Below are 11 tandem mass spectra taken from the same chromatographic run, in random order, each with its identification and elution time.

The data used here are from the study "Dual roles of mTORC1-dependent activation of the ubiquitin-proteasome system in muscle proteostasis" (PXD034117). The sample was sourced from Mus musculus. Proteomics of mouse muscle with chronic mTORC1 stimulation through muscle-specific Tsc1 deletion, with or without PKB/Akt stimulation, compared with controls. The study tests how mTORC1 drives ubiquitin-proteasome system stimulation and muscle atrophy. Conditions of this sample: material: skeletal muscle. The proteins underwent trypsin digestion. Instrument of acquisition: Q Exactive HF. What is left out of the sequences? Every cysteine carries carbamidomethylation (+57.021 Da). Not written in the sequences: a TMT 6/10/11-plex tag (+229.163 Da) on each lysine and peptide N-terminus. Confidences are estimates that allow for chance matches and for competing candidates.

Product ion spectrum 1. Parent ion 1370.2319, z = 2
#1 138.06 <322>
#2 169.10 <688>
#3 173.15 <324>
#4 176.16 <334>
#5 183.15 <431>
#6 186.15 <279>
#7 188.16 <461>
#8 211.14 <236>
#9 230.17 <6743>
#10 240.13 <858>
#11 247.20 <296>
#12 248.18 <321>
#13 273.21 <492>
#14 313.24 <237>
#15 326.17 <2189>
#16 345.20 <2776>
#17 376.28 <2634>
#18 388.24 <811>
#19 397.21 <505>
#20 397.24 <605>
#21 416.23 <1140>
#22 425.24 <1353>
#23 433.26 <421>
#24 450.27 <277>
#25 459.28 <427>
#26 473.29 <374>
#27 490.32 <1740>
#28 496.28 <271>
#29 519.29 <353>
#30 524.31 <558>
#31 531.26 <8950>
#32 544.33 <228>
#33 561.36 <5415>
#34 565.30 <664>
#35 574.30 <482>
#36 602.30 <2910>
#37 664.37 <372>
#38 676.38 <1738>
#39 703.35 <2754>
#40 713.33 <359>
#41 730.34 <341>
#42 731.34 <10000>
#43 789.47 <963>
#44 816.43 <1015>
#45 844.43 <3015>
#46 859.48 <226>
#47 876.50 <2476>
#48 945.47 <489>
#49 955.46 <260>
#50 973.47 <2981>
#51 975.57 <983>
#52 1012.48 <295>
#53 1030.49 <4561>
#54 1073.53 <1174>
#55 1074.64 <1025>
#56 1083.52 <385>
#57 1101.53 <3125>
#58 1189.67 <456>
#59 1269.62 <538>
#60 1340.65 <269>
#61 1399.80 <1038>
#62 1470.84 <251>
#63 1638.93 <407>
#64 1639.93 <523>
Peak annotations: 731.34: b(5)+, 531.26: b(3)+, 230.17: tag ion, 561.36: y(3)+, 1030.49: b(8)+, 1101.53: b(9)+, 844.43: b(6)+, 973.47: b(7)+, 602.30: b(4)+, 345.20: b(1)+, 703.35: a(5)+, 376.28: y(1)+, 876.50: y(6)+, 326.17: int PLD, 490.32: y(2)+, 676.38: y(4)+, 425.24: int PLDV, 1073.53: a(9)+, 416.23: b(2)+, 1399.80: y(11)+, 1074.64: y(8)+, 816.43: a(6)+, 975.57: y(7)+, 789.47: y(5)+, 240.13: int APA, 388.24: a(2)+, 169.10: int AP, 565.30: int PAAPLD, 524.31: int PLDVV, 1269.62: b(11)+, 1639.93: y(14)+ isotope, 397.21: int APLD, 945.47: a(7)+, 574.30: a(4)+, 1189.67: y(9)+, 183.15: int PL-CO, 1638.93: y(14)+, 1083.52: b(9)-H2O+, 473.29: y(2)-NH3+, 713.33: b(5)-H2O+, 1012.48: b(8)-H2O+, 450.27: int PAAPL, 1340.65: b(12)+, 955.46: b(7)-H2O+, 1470.84: y(12)+, 211.14: int PL, 544.33: y(3)-NH3+, 859.48: y(6)-NH3+
What it could be:
1. DADAEIEGAPAAPLDVVSLDANK | 99%
Retention time: 77.8 min

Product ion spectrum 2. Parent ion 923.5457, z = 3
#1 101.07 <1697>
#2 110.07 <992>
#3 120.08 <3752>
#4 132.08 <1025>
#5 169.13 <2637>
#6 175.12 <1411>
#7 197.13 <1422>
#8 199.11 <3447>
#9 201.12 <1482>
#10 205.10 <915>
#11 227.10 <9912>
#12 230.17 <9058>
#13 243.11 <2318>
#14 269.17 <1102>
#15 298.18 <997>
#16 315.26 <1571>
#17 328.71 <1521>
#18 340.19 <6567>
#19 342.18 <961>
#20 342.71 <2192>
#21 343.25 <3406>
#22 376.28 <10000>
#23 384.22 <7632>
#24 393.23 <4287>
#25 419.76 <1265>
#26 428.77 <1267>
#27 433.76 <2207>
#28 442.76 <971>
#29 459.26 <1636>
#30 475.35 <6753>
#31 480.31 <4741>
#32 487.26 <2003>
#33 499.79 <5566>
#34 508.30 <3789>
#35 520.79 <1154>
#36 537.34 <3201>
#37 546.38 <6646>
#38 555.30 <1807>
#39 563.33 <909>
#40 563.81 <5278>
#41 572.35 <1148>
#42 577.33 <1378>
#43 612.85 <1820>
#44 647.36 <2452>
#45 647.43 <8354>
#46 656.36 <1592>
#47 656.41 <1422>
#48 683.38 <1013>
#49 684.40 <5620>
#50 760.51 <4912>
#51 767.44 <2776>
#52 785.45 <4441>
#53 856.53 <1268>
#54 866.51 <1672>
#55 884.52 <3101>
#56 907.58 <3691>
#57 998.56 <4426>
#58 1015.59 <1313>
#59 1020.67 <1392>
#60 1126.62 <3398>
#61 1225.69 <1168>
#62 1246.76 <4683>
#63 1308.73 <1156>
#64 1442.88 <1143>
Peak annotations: 376.28: y(1)+, 227.10: int PE, 230.17: tag ion, 647.43: y(4)+, 384.22: b(5)-H2O++, 475.35: y(2)+, 546.38: y(3)+, 340.19: int PEL, 684.40: b(4)+, 499.79: b(7)++, 563.81: b(8)++, 760.51: y(5)+, 480.31: b(2)+, 1246.76: y(9)+, 785.45: b(5)+, 998.56: b(7)+, 393.23: b(5)++, 120.08: immonium F, 907.58: y(6)+, 199.11: int TP, 343.25: b(1)+, 1126.62: b(8)+, 537.34: b(3)+, 884.52: b(6)+, 767.44: b(5)-H2O+, 169.13: int PV-CO, 243.11: int NQ, 433.76: b(6)-H2O++, 342.71: b(4)++, 487.26: int PELF, 555.30: b(8)-NH3++, 101.07: immonium Q, 866.51: b(6)-H2O+, 315.26: a(1)+, 201.12: int TV, 197.13: int PV, 656.41: a(4)+, 1020.67: y(7)+, 856.53: a(6)+, 1225.69: b(9)+, 1308.73: b(10)-H2O+, 1442.88: y(11)+, 269.17: b(3)++, 683.38: int PVPELF, 298.18: int VTP, 110.07: immonium H, 442.76: b(6)++, 342.18: int VNQ, 205.10: int GF
What it could be:
1. IHGFTVNQVTPVPELFLTAVK | 99%
Retention time: 92.0 min

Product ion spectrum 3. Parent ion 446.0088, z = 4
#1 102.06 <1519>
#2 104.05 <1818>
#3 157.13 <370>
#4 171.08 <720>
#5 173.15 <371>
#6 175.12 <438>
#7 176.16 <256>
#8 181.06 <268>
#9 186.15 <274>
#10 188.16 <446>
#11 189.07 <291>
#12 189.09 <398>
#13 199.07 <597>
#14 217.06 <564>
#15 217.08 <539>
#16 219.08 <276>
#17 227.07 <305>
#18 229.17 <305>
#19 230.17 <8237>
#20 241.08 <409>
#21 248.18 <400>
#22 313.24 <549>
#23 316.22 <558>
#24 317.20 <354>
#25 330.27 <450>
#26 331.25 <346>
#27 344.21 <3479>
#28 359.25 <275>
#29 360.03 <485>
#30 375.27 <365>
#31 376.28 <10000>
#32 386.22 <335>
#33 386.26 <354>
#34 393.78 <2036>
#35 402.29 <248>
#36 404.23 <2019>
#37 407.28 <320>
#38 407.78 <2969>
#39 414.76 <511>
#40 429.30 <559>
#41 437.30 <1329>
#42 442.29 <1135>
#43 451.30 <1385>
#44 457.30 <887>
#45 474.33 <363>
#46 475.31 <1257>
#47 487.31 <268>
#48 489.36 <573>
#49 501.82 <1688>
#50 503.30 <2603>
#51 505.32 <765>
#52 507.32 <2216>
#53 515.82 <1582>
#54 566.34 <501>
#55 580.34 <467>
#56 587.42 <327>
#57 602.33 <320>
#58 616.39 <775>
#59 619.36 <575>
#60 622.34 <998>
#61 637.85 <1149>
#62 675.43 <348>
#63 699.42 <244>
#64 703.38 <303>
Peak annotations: 376.28: y(1)+, 230.17: tag ion, 344.21: b(1)+, 407.78: b(3)++, 507.32: y(2)+, 104.05: immonium M, 515.82: b(5)++, 102.06: immonium E, 451.30: b(4)++, 637.85: b(7)++, 442.29: b(4)-H2O++, 622.34: y(3)+, 457.30: b(2)+, 199.07: int SE-H2O, 429.30: a(2)+, 316.22: a(1)+, 217.08: int SE, 580.34: b(6)++, 189.09: int SE-CO, 703.38: int KSEE, 359.25: y(1)-NH3+
What it could be:
1. NLKSEEDMK | 99%
Retention time: 32.4 min

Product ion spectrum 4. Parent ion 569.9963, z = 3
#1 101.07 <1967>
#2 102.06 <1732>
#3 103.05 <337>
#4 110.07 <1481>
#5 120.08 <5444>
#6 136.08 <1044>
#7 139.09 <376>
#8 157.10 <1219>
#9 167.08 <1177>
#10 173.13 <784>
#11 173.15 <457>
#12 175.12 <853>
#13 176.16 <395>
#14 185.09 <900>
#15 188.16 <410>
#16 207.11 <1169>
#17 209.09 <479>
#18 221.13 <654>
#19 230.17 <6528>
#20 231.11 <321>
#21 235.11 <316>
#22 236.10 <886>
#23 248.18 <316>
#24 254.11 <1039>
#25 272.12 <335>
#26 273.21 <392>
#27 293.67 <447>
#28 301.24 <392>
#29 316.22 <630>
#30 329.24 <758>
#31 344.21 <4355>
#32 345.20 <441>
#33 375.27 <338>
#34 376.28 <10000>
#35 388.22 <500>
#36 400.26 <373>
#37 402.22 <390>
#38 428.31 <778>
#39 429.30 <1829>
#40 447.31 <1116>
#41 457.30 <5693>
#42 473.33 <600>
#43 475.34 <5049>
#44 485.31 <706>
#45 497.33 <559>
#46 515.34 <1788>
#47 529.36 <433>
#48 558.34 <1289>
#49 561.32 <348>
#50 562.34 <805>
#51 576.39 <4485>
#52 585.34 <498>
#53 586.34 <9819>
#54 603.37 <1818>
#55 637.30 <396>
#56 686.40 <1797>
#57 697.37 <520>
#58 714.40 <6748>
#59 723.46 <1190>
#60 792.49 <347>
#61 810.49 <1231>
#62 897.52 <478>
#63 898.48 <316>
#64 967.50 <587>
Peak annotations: 376.28: y(1)+, 586.34: b(3)+, 714.40: b(4)+, 230.17: tag ion, 457.30: b(2)+, 120.08: immonium F, 475.34: y(2)+, 576.39: y(3)+, 344.21: b(1)+, 101.07: immonium Q, 429.30: a(2)+, 686.40: a(4)+, 102.06: immonium E, 558.34: a(3)+, 810.49: y(5)+, 157.10: int PS-CO, 723.46: y(4)+, 167.08: int PS-H2O, 207.11: int SF-CO, 254.11: int PSS-H2O, 185.09: int PS, 316.22: a(1)+, 967.50: b(7)-H2O+, 697.37: b(4)-NH3+, 897.52: y(6)+, 792.49: y(5)-H2O+, 272.12: int PSS, 235.11: int SF, 898.48: b(6)+
What it could be:
1. NLEQPSSFTVK | 99%
Retention time: 55.0 min

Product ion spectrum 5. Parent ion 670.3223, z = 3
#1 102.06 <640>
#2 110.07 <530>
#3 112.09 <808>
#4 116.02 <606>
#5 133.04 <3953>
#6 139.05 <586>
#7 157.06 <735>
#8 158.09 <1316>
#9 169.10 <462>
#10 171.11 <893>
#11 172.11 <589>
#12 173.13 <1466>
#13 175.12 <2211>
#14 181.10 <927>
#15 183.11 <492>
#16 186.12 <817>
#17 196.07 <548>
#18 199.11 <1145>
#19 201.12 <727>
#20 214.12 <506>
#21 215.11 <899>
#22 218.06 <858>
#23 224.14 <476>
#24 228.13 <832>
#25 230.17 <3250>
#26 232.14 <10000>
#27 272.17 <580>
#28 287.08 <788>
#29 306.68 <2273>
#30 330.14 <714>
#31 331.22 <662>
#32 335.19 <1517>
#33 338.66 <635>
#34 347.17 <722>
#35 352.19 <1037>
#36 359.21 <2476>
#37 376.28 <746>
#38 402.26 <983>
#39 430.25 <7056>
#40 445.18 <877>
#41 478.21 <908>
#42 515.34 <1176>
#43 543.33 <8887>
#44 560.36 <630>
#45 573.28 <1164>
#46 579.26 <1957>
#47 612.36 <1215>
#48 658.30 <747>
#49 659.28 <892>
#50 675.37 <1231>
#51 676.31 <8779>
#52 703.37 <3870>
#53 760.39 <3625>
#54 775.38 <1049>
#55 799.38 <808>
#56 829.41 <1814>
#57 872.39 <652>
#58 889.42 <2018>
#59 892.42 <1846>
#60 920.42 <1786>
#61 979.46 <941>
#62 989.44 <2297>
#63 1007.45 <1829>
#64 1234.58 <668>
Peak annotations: 232.14: y(2)+, 543.33: b(3)+, 676.31: y(6)+, 430.25: b(2)+, 133.04: immonium C(cam), 703.37: b(4)+, 760.39: b(5)+, 230.17: tag ion, 359.21: b(1)+, 989.44: b(7)-H2O+, 175.12: y(1)+, 889.42: y(8)+, 579.26: y(5)+, 892.42: a(6)+, 1007.45: b(7)+, 920.42: b(6)+, 173.13: int SL-CO, 158.09: y(1)-NH3+, 675.37: a(4)+, 515.34: a(3)+, 199.11: int PT, 775.38: y(7)+, 402.26: a(2)+, 979.46: a(7)+, 181.10: int PT-H2O, 478.21: y(4)+, 215.11: y(2)-NH3+, 171.11: int PT-CO, 659.28: y(6)-NH3+, 445.18: int PTMD, 218.06: int CG, 228.13: int LN, 186.12: int NV-CO, 112.09: immonium R-NH3, 658.30: y(6)-H2O+, 201.12: int SL, 347.17: y(3)+, 330.14: y(3)-NH3+, 1234.58: b(9)+, 331.22: a(1)+, 872.39: y(8)-NH3+, 102.06: immonium E, 338.66: y(6)++, 214.12: int NV, 183.11: int SL-H2O
What it could be:
1. EALCGCSLNVPTMDGR | 99%
Retention time: 55.9 min

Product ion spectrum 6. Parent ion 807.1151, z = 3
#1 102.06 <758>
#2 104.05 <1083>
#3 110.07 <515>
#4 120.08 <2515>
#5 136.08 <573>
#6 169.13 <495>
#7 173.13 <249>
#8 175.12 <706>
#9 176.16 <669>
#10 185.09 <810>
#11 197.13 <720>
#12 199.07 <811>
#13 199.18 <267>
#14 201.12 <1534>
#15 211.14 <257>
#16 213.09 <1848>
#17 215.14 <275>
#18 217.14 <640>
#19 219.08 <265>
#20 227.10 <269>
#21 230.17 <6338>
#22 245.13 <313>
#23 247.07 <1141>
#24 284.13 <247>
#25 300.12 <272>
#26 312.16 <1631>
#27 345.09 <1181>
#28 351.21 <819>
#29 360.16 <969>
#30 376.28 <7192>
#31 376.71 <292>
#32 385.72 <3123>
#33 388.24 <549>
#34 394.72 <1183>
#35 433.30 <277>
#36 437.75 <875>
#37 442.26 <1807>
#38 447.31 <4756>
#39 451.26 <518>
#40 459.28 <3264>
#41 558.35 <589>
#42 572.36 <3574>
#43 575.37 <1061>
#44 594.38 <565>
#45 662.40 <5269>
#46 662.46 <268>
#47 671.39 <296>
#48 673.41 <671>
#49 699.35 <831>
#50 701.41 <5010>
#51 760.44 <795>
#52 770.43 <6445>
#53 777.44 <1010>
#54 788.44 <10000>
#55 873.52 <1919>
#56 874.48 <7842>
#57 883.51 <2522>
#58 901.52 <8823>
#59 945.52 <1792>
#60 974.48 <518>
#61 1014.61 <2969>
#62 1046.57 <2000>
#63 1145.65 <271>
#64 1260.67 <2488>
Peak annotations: 788.44: b(6)+, 901.52: b(7)+, 874.48: y(6)+, 376.28: y(1)+, 770.43: b(6)-H2O+, 230.17: tag ion, 662.40: y(4)+, 701.41: b(5)+, 447.31: y(2)+, 572.36: b(4)+, 459.28: b(3)+, 1014.61: b(8)+, 883.51: b(7)-H2O+, 1260.67: b(10)+, 1046.57: y(8)+, 873.52: a(7)+, 213.09: int PD, 945.52: y(7)+, 201.12: int SL, 247.07: int MD, 104.05: immonium M, 575.37: y(3)+, 777.44: y(5)+, 360.16: int IMD, 437.75: y(6)++, 185.09: int PD-CO, 760.44: a(6)+, 102.06: immonium E, 197.13: int IT-H2O, 673.41: a(5)+, 217.14: int IM-CO, 558.35: y(3)-NH3+, 388.24: b(2)+, 245.13: int IM, 215.14: int IT, 300.12: int PDS, 1145.65: b(9)+, 219.08: int MD-CO, 173.13: int SL-CO, 284.13: int APD
What it could be:
1. GTALESLIMDITAPDSQAK | 99%
Retention time: 94.4 min

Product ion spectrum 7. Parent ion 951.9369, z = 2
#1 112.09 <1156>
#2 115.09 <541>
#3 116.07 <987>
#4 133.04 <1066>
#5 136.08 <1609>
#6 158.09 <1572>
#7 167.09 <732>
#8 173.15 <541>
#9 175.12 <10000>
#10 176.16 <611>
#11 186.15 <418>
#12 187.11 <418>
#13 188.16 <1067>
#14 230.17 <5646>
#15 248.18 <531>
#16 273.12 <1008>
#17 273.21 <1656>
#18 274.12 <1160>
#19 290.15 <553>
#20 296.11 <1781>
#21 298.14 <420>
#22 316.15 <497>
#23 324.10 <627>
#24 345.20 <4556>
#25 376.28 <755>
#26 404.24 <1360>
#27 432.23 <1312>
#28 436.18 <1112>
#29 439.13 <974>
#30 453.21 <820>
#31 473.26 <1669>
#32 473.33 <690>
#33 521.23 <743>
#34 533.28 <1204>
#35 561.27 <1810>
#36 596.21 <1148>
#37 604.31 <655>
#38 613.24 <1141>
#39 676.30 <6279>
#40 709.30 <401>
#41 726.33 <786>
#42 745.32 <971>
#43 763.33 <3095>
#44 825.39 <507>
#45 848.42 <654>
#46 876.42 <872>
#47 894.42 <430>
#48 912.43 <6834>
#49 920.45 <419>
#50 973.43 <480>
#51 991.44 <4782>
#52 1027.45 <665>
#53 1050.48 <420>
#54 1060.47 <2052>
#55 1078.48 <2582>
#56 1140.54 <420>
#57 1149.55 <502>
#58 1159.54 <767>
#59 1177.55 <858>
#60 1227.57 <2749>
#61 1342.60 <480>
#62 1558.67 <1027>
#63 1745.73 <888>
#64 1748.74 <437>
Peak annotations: 175.12: y(1)+, 912.43: y(7)+, 676.30: b(4)+, 230.17: tag ion, 991.44: b(7)+, 345.20: b(1)+, 763.33: b(5)+, 1227.57: y(10)+, 1078.48: b(8)+, 1060.47: b(8)-H2O+, 561.27: b(3)+, 296.11: int CY-CO, 136.08: immonium Y, 158.09: y(1)-NH3+, 404.24: a(2)+, 432.23: b(2)+, 533.28: a(3)+, 274.12: int LC, 112.09: immonium R-NH3, 596.21: y(4)-NH3+, 613.24: y(4)+, 436.18: y(3)-NH3+, 133.04: immonium C(cam), 1558.67: y(13)+, 273.12: y(2)-NH3+, 439.13: int CYD, 745.32: b(5)-H2O+, 876.42: b(6)+, 1177.55: b(9)+, 453.21: y(3)+, 726.33: y(5)+, 1159.54: b(9)-H2O+, 1027.45: y(8)+, 848.42: a(6)+, 324.10: int CY, 290.15: y(2)+, 825.39: y(6)+, 1149.55: a(9)+, 316.15: int DSL, 1342.60: y(11)+, 973.43: b(7)-H2O+, 894.42: y(7)-H2O+, 298.14: int DSL-H2O, 1140.54: y(9)+, 1050.48: a(8)+, 187.11: int SV, 709.30: y(5)-NH3+
What it could be:
1. DSEDSLDSVLCYDR | 99%
Retention time: 59.1 min

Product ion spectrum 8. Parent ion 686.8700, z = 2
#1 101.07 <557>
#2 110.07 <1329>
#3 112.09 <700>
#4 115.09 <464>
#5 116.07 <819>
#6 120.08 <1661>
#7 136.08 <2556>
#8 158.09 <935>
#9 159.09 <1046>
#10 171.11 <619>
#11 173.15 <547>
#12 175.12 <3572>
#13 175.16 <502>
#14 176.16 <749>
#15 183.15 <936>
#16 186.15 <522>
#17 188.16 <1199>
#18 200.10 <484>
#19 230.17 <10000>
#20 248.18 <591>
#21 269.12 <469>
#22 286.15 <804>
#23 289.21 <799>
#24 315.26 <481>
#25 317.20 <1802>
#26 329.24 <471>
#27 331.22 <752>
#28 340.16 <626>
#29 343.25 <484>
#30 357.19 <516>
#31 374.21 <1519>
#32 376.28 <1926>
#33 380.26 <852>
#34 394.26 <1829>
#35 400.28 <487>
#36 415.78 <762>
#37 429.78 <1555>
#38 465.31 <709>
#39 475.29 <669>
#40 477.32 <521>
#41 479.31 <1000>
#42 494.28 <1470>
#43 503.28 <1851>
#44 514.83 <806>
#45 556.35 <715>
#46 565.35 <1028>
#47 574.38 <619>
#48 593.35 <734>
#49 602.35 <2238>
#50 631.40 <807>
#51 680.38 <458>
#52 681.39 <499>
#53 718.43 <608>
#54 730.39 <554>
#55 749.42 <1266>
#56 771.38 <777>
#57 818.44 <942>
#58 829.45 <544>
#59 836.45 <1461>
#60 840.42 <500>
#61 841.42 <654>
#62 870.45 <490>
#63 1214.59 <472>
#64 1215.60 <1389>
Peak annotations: 230.17: tag ion, 175.12: y(1)+, 136.08: immonium Y, 602.35: b(3)+, 503.28: b(2)+, 317.20: b(1)+, 120.08: immonium F, 374.21: y(3)+, 836.45: b(5)+, 749.42: b(4)+, 159.09: immonium W, 818.44: b(5)-H2O+, 158.09: y(1)-NH3+, 286.15: y(2)-NH3+, 289.21: a(1)+, 771.38: y(6)+, 112.09: immonium R-NH3, 475.29: a(2)+, 101.07: immonium Q, 357.19: y(3)-NH3+, 870.45: y(7)+
What it could be:
1. SWVFSYAQR | 99%
Retention time: 59.7 min

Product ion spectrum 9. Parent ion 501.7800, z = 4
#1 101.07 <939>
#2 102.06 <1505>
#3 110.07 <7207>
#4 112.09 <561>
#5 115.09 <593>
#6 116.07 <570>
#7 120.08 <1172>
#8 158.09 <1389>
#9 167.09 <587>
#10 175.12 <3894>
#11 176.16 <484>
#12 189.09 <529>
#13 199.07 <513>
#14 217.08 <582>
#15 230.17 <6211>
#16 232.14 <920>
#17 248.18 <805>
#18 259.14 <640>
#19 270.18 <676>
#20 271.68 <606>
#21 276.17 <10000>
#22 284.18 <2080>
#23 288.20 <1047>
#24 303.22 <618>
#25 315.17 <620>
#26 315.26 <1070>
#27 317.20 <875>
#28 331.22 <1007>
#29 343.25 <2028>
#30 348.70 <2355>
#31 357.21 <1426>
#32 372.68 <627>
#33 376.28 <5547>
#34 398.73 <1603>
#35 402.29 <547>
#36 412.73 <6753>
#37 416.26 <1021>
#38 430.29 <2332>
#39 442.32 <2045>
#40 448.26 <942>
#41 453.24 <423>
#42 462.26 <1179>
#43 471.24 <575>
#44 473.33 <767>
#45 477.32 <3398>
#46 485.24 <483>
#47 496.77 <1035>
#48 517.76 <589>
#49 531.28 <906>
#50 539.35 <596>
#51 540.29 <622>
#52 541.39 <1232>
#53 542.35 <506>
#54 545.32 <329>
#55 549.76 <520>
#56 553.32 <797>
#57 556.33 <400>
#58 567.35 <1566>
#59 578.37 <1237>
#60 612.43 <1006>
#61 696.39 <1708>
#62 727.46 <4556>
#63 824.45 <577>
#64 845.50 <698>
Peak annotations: 110.07: immonium H, 412.73: b(5)++, 230.17: tag ion, 376.28: y(1)+, 477.32: y(2)+, 348.70: b(4)++, 430.29: b(2)+, 284.18: b(3)++, 696.39: b(4)+, 567.35: b(3)+, 102.06: immonium E, 578.37: y(3)+, 462.26: b(6)++, 496.77: b(7)-H2O++, 101.07: immonium Q, 317.20: b(1)+, 540.29: b(8)-H2O++, 315.17: int QVS, 539.35: a(3)+, 824.45: b(5)+, 402.29: a(2)+
What it could be:
1. SIHEQVSSISETTK | 90%
Retention time: 34.7 min

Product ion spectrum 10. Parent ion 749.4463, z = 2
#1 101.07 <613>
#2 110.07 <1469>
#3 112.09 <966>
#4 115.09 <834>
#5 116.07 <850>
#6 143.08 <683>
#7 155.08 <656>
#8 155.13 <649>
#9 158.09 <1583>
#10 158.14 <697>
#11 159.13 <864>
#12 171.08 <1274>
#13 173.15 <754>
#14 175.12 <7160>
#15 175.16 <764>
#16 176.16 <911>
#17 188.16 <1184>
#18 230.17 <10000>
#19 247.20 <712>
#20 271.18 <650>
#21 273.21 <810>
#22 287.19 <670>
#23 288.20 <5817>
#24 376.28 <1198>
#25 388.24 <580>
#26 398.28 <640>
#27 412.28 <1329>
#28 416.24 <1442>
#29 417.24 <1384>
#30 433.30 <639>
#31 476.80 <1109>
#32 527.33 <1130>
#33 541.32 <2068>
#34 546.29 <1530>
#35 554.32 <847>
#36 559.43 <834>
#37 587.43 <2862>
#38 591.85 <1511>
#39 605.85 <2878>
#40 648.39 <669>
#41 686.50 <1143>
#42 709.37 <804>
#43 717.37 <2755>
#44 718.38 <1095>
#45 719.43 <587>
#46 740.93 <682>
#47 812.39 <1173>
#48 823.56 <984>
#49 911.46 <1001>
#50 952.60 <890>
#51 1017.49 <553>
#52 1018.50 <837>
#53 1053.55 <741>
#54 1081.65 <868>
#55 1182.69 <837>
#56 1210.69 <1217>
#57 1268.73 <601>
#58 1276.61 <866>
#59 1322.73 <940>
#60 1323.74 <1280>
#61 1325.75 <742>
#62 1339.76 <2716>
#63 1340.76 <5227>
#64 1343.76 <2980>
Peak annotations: 230.17: tag ion, 175.12: y(1)+, 288.20: y(2)+, 605.85: b(6)++, 587.43: b(1)+, 541.32: b(5)++, 158.09: y(1)-NH3+, 546.29: y(4)+, 110.07: immonium H, 417.24: y(3)+, 1210.69: b(6)+, 812.39: y(6)+, 686.50: b(2)+, 476.80: b(4)++, 911.46: y(7)+, 823.56: b(3)+, 112.09: immonium R-NH3, 952.60: b(4)+, 1081.65: b(5)+, 1182.69: a(6)+, 559.43: a(1)+, 740.93: parent-NH3++, 271.18: y(2)-NH3+
What it could be:
1. KVHEEEIR | 99%
Retention time: 22.0 min

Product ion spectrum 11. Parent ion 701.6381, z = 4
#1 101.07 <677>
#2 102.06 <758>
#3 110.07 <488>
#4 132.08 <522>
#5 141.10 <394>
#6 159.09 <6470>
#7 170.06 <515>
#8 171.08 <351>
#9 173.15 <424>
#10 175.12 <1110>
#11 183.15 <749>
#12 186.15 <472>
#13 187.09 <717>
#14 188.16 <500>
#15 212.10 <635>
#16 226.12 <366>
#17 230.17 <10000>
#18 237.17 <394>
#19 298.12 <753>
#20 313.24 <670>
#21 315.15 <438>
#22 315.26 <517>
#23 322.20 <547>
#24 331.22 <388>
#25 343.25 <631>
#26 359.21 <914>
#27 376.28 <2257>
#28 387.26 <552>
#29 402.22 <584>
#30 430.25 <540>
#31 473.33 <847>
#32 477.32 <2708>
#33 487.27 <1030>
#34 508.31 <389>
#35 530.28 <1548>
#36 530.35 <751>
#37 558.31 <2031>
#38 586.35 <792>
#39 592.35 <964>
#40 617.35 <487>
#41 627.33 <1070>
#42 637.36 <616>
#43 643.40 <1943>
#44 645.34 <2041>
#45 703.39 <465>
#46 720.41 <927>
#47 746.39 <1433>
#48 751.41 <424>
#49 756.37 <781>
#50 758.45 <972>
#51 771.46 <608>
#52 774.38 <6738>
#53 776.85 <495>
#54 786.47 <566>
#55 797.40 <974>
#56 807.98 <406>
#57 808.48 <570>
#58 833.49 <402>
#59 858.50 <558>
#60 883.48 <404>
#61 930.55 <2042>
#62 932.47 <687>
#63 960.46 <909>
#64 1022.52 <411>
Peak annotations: 230.17: tag ion, 774.38: b(6)+, 159.09: immonium W, 477.32: y(2)+, 376.28: y(1)+, 930.55: y(6)+, 645.34: b(5)+, 558.31: b(4)+, 746.39: a(6)+, 627.33: b(5)-H2O+, 487.27: b(3)+, 758.45: y(9)++, 592.35: y(3)+, 720.41: y(4)+, 359.21: b(1)+, 960.46: b(7)+, 586.35: int NNK, 756.37: b(6)-H2O+, 102.06: immonium E, 932.47: a(7)+, 101.07: immonium Q, 808.48: y(10)++ isotope, 858.50: y(11)++, 430.25: b(2)+, 617.35: a(5)+, 703.39: y(4)-NH3+, 315.15: int WQ, 807.98: y(10)++, 833.49: y(5)+, 331.22: a(1)+
What it could be:
1. EAGASEWQTVNNKPIQDTK | 99%
Retention time: 47.5 min